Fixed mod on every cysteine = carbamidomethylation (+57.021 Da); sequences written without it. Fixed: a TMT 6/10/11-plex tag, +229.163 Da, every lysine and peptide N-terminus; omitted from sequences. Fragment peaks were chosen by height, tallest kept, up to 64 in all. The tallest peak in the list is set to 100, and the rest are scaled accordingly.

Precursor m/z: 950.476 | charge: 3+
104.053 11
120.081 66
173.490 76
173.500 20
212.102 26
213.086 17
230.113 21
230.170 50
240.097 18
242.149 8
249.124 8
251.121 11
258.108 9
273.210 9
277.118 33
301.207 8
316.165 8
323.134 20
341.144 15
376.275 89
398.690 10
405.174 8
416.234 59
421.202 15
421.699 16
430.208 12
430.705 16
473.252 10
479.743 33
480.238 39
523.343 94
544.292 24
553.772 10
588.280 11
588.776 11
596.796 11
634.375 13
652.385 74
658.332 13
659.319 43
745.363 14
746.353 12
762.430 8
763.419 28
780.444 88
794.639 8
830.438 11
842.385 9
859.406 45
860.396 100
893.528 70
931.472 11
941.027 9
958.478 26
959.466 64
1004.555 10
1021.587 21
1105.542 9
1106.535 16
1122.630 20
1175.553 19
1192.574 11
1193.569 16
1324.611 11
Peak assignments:
* 376.275 = y1 +K
* 523.343 = y2 +F
* 652.385 = y3 +E
* 780.444 = y4 +Q
* 893.528 = y5 +I
* 1021.587 = y6 +Q
* 1122.630 = y7 +T
* 301.207 = b1 +A
* 416.234 = b2 +D
* 473.252 = b3 +G
* 544.292 = b4 +A
* 658.332 = b5 +N
* 745.363 = b6 +S
* 859.406 = b7 +N
* 958.478 = b8 +V
* 1105.542 = b9 +F
* 1192.574 = b10 +S
* 634.375 = y3-18
* 762.430 = y4-18
* 763.419 = y4-17
* 1004.555 = y6-17
* 842.385 = b7-17
* 1175.553 = b10-17
* 273.210 = a1
* 212.102 = int(QT-18)
* 230.113 = int(QT)
* 240.097 = int(EQ-18)
* 242.149 = int(QI)
* 249.124 = int(FE-28)
* 258.108 = int(EQ)
* 277.118 = int(FE)
* 405.174 = int(FEQ)
* 104.053 = imm. M
* 120.081 = imm. F
* 230.170 = cleaved tag
* 1193.569 = b10 iso1
First choice: ADGANSNVFSMFEQTQIQEFK (secure, 99%)
Modifications: only the fixed ones | Chemical formula: C120[13C]8H195N29[15N]2O40S | Intensity explained: 62% | From protein: MYL2 (MYL2, Q8MHY0) | Measured neutral mass: 2848.406 Da | Residues whose order the peaks leave open: M11-Q14

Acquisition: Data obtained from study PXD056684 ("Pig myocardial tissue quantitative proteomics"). The sample originates from Sus scrofa domesticus. Experimental condition: strain: Large White; material: myocardial tissue. Proteolysis was carried out with trypsin. The mass spectrometer used was Orbitrap Fusion, with HCD as the fragmentation method.